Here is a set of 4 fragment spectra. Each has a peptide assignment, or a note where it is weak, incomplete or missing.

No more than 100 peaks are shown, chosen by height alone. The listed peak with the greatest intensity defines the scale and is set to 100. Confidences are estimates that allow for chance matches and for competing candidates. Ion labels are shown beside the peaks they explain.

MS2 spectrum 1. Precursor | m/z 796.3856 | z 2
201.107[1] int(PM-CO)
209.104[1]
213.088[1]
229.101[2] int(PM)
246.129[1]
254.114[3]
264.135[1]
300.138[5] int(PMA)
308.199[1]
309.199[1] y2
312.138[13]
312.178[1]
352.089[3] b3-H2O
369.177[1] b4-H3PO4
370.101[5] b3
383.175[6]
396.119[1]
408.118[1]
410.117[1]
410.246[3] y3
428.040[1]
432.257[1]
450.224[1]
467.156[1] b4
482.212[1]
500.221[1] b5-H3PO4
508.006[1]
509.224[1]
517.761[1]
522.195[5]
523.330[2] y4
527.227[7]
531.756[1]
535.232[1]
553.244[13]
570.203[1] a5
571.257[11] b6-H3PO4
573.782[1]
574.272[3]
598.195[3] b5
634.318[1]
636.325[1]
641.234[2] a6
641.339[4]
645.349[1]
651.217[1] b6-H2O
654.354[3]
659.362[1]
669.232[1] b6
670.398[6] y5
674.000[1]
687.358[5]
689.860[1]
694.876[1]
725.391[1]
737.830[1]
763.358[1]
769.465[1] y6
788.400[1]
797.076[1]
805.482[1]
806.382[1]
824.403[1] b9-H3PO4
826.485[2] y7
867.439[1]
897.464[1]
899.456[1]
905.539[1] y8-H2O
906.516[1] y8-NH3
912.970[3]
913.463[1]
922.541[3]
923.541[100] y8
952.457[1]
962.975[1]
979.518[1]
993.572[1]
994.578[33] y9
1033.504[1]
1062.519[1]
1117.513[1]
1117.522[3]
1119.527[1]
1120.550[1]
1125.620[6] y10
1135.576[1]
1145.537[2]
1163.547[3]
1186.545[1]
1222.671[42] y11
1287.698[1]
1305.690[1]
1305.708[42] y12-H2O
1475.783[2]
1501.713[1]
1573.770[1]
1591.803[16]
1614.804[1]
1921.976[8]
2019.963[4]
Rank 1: S(+79.97)TTPMAPGVFLTQR(+6.02)
Assignment confidence: 60%
Could also be: STT(+79.97)PMAPGVFLTQR(+6.02) - 35%; ST(+79.97)TPMAPGVFLTQR(+6.02) - 5%
These differ only in where the modification sits.
Protein match: Histone lysine demethylase PHF8 (PHF8, Q9UPP1); Organism: Homo sapiens; Neutral mass: 1590.757 Da

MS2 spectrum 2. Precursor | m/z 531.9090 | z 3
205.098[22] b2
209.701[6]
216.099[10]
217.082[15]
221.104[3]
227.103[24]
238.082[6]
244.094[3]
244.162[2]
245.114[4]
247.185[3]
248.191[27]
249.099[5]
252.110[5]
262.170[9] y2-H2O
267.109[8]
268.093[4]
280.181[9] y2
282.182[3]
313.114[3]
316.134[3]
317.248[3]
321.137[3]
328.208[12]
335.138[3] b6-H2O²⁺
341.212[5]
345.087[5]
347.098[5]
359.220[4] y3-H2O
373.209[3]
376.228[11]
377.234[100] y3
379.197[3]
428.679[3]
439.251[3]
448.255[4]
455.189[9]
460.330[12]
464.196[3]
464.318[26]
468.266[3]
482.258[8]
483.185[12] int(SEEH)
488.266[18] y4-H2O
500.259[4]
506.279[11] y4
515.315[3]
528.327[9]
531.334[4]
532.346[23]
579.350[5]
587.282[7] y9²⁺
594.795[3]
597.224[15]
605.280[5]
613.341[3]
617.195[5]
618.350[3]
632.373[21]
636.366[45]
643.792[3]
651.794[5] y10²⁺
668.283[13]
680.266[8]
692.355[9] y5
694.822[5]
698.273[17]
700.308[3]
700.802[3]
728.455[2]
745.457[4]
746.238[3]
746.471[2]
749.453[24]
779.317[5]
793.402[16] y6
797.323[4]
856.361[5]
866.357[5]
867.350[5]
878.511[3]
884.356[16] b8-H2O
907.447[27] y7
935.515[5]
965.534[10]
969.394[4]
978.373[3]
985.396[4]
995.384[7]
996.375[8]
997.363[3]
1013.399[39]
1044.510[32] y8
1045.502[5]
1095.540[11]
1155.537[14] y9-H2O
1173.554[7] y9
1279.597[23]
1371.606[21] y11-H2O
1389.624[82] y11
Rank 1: GFSEEHNTWEPEK(+4.03)
Assignment confidence: 99%
Chemical formula: C70H92[2H]4N18O25; Explained intensity: 40%; Protein match: Chromobox protein homolog 5 (CBX5, P45973); Organism: Homo sapiens; Neutral mass: 1592.705 Da; Residues the ladder does not order: G1-F2, E12-K13

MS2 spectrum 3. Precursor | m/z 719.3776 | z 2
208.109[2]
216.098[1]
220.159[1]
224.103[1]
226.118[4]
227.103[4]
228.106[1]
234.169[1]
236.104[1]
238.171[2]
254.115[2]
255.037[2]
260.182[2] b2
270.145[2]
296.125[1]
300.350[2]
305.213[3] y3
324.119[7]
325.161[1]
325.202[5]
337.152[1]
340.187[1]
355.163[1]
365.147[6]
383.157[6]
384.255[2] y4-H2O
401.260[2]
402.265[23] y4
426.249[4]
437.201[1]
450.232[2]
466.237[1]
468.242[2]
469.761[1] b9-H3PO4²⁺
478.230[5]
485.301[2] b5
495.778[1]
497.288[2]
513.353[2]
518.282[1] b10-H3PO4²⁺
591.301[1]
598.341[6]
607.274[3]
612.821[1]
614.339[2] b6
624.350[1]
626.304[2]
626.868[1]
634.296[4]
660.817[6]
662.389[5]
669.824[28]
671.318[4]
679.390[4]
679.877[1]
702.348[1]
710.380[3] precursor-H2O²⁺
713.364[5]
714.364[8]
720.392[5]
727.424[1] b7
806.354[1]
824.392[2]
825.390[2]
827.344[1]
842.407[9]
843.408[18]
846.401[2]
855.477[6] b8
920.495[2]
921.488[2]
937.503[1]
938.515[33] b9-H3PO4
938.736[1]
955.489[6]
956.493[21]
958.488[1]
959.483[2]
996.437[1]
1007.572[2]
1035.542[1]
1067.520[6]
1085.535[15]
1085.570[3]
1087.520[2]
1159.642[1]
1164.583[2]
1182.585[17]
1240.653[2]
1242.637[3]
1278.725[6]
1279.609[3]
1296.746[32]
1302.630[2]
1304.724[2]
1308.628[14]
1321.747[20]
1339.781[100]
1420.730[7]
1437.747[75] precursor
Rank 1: R(+6.02)PAGPELQT(+79.97)PPGK(+4.03)
Assignment confidence: 80%
Neutral mass: 1436.741 Da

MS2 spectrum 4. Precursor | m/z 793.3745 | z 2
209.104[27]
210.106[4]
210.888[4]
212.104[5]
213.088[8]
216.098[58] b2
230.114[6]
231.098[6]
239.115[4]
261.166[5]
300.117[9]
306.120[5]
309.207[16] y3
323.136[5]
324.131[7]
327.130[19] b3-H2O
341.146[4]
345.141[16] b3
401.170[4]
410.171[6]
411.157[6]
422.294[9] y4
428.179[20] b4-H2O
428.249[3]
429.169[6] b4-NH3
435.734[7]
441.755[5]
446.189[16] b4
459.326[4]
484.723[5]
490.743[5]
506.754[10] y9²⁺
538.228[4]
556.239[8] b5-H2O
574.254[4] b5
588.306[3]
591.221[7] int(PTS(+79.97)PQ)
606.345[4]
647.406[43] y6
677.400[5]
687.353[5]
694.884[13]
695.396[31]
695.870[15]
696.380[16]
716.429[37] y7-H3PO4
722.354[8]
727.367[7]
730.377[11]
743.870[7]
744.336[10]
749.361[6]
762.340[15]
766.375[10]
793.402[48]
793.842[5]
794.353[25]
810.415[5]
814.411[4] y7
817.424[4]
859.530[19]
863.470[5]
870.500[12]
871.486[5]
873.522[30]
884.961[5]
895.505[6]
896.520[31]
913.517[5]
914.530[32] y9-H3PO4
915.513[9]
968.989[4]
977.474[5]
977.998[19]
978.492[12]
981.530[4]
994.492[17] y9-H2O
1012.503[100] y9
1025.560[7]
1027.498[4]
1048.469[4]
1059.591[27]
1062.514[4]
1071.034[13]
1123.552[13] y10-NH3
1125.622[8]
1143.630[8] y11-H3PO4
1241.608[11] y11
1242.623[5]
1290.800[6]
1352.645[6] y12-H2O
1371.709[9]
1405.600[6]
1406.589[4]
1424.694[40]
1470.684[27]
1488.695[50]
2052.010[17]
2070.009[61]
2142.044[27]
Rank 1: NTETQPTS(+79.97)PQLGTK(+4.03)
Assignment confidence: 99%
Chemical formula: C62H101[2H]4N18O28P; Explained intensity: 34%; Protein match: Isoform 2 of Bromodomain-containing protein 1 (BRD1, O95696-2); Organism: Homo sapiens; Neutral mass: 1584.734 Da; Residues the ladder does not order: N1-T2, P6-T7, P9-Q10, G12-K14

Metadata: The sample comes from Homo sapiens. Proteins were cut into peptides with trypsin. Tandem mass spectra were obtained on Q Exactive HF-X. Fragment m/z values are singly charged equivalents where a charge could be assigned, and as recorded otherwise.